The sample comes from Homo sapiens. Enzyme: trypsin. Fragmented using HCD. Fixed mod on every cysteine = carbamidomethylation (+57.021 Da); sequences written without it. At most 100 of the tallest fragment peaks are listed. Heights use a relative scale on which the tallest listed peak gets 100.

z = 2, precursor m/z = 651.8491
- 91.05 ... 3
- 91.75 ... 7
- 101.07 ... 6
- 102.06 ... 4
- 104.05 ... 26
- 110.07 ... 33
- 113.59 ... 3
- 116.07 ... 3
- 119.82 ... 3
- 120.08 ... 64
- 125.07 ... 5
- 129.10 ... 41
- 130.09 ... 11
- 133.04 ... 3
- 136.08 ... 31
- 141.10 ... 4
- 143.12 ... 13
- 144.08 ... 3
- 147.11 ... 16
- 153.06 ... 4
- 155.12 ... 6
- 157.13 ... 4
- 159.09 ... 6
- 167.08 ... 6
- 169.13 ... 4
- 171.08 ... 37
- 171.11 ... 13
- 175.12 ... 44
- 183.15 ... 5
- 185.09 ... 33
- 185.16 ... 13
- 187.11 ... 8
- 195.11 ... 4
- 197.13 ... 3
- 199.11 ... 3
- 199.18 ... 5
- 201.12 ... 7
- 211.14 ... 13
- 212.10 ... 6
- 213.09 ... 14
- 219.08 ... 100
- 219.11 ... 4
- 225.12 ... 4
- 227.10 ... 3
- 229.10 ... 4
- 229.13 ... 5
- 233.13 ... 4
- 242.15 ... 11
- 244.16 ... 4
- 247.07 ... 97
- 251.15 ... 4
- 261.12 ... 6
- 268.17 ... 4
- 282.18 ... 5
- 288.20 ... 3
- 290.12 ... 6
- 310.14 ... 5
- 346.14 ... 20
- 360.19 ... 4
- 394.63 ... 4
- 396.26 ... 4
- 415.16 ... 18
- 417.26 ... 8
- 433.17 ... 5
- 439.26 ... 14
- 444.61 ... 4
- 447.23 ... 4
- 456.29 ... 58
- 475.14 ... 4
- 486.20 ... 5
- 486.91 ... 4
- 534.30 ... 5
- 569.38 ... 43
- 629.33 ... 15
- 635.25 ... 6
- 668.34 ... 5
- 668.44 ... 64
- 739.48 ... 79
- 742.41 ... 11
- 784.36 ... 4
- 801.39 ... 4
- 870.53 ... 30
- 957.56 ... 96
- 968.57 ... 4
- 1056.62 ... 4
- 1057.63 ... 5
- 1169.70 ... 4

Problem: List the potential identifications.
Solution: DMVSMAVLPLAR
How sure: confident
Other possibilities: n/a

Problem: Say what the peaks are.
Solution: 175.12 (y1+) | 456.29 (y4+) | 569.38 (y5+) | 668.44 (y6+) | 739.48 (y7+) | 870.53 (y8+) | 957.56 (y9+) | 1056.62 (y10+) | 247.07 (b2+) | 346.14 (b3+) | 433.17 (b4+) | 635.25 (b6+) | 229.13 (y2-NH3+) | 439.26 (y4-NH3+) | 415.16 (b4-H2O+) | 219.08 (a2+) | 143.12 (AV-CO internal) | 171.11 (AV internal) | 183.15 (LP-CO internal) | 187.11 (VS internal) | 211.14 (LP internal) | 282.18 (PLA internal) | 290.12 (SMA internal) | 104.05 (immonium M) | 1057.63 (y10+ 13C)

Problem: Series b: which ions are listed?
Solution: b2, b3, b4 and b6.